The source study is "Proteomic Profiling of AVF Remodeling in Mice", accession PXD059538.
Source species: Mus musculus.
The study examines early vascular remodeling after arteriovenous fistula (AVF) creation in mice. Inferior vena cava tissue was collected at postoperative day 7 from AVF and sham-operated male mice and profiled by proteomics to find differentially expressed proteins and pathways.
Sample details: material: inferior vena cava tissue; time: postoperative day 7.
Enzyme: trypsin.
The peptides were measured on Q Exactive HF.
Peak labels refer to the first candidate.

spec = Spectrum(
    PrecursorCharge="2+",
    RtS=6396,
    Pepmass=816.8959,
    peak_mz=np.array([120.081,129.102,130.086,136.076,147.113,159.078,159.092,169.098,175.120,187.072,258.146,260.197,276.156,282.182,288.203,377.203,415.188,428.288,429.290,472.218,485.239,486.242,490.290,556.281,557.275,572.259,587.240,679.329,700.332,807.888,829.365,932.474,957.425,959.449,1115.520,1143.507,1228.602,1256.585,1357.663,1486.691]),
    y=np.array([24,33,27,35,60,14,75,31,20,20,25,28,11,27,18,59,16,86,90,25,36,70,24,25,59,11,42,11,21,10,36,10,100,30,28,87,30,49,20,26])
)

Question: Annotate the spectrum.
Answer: y1 at 147.113, y2 at 276.156, y3 at 377.203, y4 at 490.290, b4 at 472.218, b5 at 587.240, b6 at 700.332, b7 at 829.365, b7 2+ at 415.188, b8 at 957.425, b9 at 1143.507, b9 2+ at 572.259, b10 at 1256.585, b11 at 1357.663, b11 2+ at 679.329, b12 at 1486.691, y1-H2O at 129.102, y1-NH3 at 130.086, y2-H2O at 258.146, a9 at 1115.520, a10 at 1228.602, precursor-H2O 2+ at 807.888, internal AD-CO at 159.078, internal AD at 187.072, internal LEQW at 557.275, immonium W at 159.092

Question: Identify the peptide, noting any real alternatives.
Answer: READDLEQWITEK
P(correct): 0.99
Runners-up: none in contention

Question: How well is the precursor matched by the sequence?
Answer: Error -1.1 ppm vs. calculated m/z 816.8968.